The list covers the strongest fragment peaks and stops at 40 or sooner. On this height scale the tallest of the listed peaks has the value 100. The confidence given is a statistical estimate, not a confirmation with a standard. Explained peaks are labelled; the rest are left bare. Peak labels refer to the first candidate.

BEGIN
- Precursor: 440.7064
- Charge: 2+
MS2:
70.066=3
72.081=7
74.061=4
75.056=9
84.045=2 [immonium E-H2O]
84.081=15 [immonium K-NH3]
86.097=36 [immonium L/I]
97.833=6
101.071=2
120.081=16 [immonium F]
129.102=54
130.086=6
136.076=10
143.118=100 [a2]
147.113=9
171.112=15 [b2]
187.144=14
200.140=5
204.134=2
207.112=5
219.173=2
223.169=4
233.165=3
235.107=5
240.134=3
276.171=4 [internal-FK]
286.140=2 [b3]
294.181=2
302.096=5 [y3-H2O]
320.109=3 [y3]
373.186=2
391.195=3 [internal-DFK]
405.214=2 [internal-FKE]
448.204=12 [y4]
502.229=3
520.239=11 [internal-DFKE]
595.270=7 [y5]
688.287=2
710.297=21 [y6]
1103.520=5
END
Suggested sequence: GIDFKEDG
Estimated confidence: high, 98%
Mods: none; Formula: C38H57N9O15; Theoretical neutral mass: 879.3974 Da; Cleavages seen: 4 of 7; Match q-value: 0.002; Protein: Green fluorescent protein (GFP, P42212); Position in protein: 127-134; Taxon: Aequorea victoria; Specificity: one end was not made by the enzyme

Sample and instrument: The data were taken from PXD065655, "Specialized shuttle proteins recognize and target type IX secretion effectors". This sample is of Flavobacterium johnsoniae origin. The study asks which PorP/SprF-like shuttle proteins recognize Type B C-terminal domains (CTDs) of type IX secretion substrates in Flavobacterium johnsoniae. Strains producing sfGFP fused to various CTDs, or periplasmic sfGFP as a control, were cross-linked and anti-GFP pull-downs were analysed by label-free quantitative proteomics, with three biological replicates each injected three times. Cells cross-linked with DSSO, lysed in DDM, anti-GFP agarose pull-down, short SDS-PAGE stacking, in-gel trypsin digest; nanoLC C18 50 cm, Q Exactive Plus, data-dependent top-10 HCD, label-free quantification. Sample conditions: strain: CJ1827 (streptomycin-resistant derivative of ATCC 17061); material: cell lysate; medium: Casitone Yeast Extract (CYE); extract: anti-GFP co-immunoprecipitation after DSSO cross-linking. The peptides result from digestion with trypsin. Spectra were acquired on Q Exactive Plus. The software merged each recognised isotope cluster into one peak at charge 1.